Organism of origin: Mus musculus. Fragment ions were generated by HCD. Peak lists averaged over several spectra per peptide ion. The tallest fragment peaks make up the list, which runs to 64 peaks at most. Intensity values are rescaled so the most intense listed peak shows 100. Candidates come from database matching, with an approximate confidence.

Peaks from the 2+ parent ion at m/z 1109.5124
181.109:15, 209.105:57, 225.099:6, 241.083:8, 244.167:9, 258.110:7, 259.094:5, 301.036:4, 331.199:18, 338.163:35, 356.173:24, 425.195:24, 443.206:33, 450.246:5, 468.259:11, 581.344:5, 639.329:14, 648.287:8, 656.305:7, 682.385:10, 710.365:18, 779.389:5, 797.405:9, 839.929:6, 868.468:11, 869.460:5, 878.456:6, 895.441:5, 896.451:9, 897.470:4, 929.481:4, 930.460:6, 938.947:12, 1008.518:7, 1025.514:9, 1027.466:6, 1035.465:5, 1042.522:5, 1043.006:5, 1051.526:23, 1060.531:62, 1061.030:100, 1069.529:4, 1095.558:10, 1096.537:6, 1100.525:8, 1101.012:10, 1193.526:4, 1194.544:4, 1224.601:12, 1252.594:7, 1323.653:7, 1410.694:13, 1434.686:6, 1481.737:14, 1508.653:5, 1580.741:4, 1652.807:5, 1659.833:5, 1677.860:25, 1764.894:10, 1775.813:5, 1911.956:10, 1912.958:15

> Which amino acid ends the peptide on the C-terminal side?
K (lysine).

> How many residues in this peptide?
It has 21 residues.

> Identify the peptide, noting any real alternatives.
HAFSPVASVESAS(ph)GETLHSPK
Estimated confidence: 90%
Runners-up: HAFSPVASVES(ph)ASGETLHSPK, probability 5%

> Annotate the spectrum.
* 244.167 = y2+
* 331.199 = y3+
* 468.259 = y4+
* 581.344 = y5+
* 682.385 = y6+
* 868.468 = y8+
* 1035.465 = y9+
* 1193.526 = y11+
* 1508.653 = y14+
* 1775.813 = y17+
* 209.105 = b2+
* 356.173 = b3+
* 443.206 = b4+
* 639.329 = b6+
* 710.365 = b7+
* 797.405 = b8+
* 1025.514 = b10+
* 450.246 = y4-H2O+
* 1008.518 = y10-H3PO4+
* 1095.558 = y11-H3PO4+
* 1224.601 = y12-H3PO4+
* 1323.653 = y13-H3PO4+
* 1410.694 = y14-H3PO4+
* 1481.737 = y15-H3PO4+
* 1677.860 = y17-H3PO4+
* 1764.894 = y18-H3PO4+
* 1911.956 = y19-H3PO4+
* 338.163 = b3-H2O+
* 425.195 = b4-H2O+
* 779.389 = b8-H2O+
* 878.456 = b9-H2O+
* 1252.594 = b13-H3PO4+
* 1652.807 = b17-H3PO4+
* 895.441 = b18-H3PO4++
* 938.947 = b19-H3PO4++
* 1027.466 = b20-H2O++
* 181.109 = a2+
* 1060.531 = prec-H3PO4++
* 1100.525 = prec-H2O++
* 1101.012 = prec-NH3++
* 225.099 = int. HS
* 869.460 = y8+ 13C
* 1061.030 = prec-H3PO4++ 13C
* 1194.544 = y11+ 13C
* 1912.958 = y19-H3PO4+ 13C